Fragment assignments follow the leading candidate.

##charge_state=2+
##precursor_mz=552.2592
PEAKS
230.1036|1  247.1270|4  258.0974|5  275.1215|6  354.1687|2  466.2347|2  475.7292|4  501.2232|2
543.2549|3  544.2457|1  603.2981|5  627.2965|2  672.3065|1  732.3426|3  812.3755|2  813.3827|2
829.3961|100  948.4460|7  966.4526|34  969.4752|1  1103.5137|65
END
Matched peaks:
  829.3961 y7
  1103.5137 precursor
  966.4526 y8
  948.4460 y8-H2O
  275.1215 b2
  603.2981 y5
  247.1270 a2
  732.3426 y6
  543.2549 precursor-H2O^2
  354.1687 b3-H2O
  466.2347 y4
  501.2232 b4
  812.3755 y7-NH3
Ranked matches: {"HHPEHFSGR": "very strong, 99%"}
Modified residues: none
Precursor error: -1.7 ppm
Bond coverage: 5 of 8
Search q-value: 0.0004
Species: Homo sapiens
Precursor neutral mass: 1102.504 Da

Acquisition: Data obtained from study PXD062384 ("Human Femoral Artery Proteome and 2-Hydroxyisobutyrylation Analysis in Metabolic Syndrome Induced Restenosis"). The analysed material came from Homo sapiens. The digesting enzyme was trypsin. Instrument = timsTOF Pro. The software merged each recognised isotope cluster into one peak at charge 1.